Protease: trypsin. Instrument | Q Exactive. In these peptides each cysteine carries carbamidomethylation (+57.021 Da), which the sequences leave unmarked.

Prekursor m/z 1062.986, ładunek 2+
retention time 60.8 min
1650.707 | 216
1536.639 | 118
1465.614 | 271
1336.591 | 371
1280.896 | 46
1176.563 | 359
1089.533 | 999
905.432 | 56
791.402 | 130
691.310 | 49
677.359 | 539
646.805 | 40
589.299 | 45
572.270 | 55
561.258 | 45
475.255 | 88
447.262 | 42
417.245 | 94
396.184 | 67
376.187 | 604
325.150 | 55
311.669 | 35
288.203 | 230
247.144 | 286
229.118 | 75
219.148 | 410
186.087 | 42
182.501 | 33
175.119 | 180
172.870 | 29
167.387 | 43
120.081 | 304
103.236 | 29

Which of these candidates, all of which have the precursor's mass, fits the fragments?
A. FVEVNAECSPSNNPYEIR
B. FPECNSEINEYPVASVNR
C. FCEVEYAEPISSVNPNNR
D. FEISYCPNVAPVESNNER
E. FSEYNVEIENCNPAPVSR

Choice A (FVEVNAECSPSNNPYEIR).

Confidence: 99%
Fragment annotation: 1089.533 is y9, 376.187 is b3, 677.359 is y5, 219.148 is a2, 1336.591 is y11, 1176.563 is y10, 120.081 is imm(F), 247.144 is b2, 288.203 is y2, 1650.707 is y14, 175.119 is y1, 791.402 is y6, 417.245 is y3, 475.255 is b4, 229.118 is int(VE), 572.270 is b5-NH3, 589.299 is b5, 447.262 is a4, 186.087 is int(NA)